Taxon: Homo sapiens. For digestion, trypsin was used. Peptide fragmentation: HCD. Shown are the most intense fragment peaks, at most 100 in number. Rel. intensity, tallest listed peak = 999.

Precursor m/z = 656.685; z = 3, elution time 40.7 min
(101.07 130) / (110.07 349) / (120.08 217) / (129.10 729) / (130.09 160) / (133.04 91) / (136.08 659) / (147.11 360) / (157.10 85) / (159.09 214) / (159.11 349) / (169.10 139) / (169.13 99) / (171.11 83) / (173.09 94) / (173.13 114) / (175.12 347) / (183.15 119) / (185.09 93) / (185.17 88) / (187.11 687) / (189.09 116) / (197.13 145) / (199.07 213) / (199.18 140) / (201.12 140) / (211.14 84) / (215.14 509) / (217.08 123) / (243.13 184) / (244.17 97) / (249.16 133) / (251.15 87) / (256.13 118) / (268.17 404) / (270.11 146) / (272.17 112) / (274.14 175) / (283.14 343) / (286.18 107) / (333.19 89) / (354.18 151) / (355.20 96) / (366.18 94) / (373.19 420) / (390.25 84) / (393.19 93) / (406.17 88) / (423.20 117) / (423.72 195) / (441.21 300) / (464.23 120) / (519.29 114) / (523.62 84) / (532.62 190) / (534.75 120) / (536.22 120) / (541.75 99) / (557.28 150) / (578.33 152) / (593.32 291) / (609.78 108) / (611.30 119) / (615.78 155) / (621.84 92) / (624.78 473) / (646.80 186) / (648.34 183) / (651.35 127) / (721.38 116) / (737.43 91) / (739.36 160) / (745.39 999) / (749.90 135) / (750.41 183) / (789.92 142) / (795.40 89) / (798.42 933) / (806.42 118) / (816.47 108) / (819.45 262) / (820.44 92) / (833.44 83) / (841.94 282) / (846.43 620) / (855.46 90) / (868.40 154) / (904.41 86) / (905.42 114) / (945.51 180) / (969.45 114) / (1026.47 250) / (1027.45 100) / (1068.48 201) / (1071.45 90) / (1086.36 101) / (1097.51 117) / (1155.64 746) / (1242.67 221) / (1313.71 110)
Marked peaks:
* 147.11 = y1
* 390.25 = y3
* 519.29 = y4
* 648.34 = y5
* 745.39 = y6
* 373.19 = y6++
* 846.43 = y7
* 423.72 = y7++
* 945.51 = y8
* 1155.64 = y10
* 578.33 = y10++
* 1242.67 = y11
* 621.84 = y11++
* 1313.71 = y12
* 721.38 = y13++
* 749.90 = y14++
* 798.42 = y15++
* 841.94 = y16++
* 187.11 = b2
* 286.18 = b3
* 129.10 = y1-H2O
* 130.09 = y1-NH3
* 789.92 = y15-NH3++
* 169.10 = b2-H2O
* 268.17 = b3-H2O
* 355.20 = b4-H2O
* 795.40 = b9-H2O
* 159.11 = a2
* 157.10 = int(SP-CO)
* 173.13 = int(VT-CO)
* 183.15 = int(PL-CO)
* 185.09 = int(SP)
* 189.09 = int(ES-CO)
* 199.07 = int(ES-H2O)
* 201.12 = int(VT)
* 211.14 = int(PL)
* 217.08 = int(ES)
* 256.13 = int(ASP)
* 274.14 = int(SVS)
* 283.14 = int(PGQ)
* 354.18 = int(PGQA)
* 441.21 = int(PGQAS)
* 101.07 = Q immonium
* 750.41 = y14++ isotope
Putative IDs:
1. VSVSPGQASPLVTPEESRK [firm]
Elemental formula: C84H142N24O30
Bond coverage: 15 of 18
Protein match: tRNA pseudouridine synthase-like 1 (PUSL1, Q8N0Z8)
Protein positions: 198-216
Organism: Homo sapiens
Precursor neutral mass: 1967.033 Da
Order not fixed by the main ion series: V1-S2, P10-L11, S17-R18